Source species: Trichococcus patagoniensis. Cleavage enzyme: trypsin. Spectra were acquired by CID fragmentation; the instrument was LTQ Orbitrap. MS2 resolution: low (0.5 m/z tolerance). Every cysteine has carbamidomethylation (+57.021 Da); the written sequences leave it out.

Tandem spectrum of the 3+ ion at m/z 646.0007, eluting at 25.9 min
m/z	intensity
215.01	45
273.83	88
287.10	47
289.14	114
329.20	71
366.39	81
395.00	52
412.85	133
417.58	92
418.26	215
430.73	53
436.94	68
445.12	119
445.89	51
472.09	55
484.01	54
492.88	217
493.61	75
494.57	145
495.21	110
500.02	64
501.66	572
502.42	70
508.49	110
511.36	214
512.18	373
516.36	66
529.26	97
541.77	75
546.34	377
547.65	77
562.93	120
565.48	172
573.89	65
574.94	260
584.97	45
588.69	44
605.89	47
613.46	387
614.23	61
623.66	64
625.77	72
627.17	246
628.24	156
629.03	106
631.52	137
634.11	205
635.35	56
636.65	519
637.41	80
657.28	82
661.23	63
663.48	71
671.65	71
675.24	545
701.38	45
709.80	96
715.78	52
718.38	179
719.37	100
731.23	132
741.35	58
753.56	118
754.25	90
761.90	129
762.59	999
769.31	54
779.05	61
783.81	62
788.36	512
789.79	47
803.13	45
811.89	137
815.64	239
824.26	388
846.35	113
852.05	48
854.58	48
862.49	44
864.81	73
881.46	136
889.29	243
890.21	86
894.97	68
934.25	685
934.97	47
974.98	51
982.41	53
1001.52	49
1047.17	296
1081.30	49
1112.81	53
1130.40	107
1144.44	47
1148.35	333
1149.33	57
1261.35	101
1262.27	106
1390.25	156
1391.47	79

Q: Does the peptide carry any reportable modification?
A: Yes, the following: cyclisation to pyroglutamate on the N-terminus.

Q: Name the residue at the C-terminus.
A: Residue: arginine (R).

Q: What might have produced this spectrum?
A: [-17.0265]-QTTVSYRDLTIEKENR
ID confidence: 0.99

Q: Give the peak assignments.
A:
- y12^2+, 762.59
- b8, 934.25
- y8^2+, 501.66
- y5, 675.24
- y6, 788.36
- b14^2+, 824.26
- y4, 546.34
- b10, 1148.35
- b9, 1047.17
- b10^2+, 574.94
- y7, 889.29
- y3, 418.26
- b11^2+, 631.52
- y13^2+, 811.89
- b15^2+, 881.46
- b4, 412.85
- y7^2+, 445.12
- y2, 289.14
- y12^3+, 508.49
- b10-18, 1130.40
- b11, 1261.35
- y11-18^2+, 709.80
- y7 iso1, 890.21
- b5, 500.02
- b10 iso1, 1149.33
- y14^2+, 862.49

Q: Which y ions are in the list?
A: y2, y3, y4, y5, y6, y7, y8, y12, y13 and y14.